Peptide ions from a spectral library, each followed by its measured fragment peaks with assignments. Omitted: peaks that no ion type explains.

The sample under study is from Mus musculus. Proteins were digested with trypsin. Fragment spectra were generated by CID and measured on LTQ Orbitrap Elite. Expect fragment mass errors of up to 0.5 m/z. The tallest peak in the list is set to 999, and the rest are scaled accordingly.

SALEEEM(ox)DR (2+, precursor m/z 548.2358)
175.3(336) <y1>
272.3(706) <b3>
530.4(262) <b5>
695.6(223) <y5>
806.5(999) <b7>
Estimated probability: 98%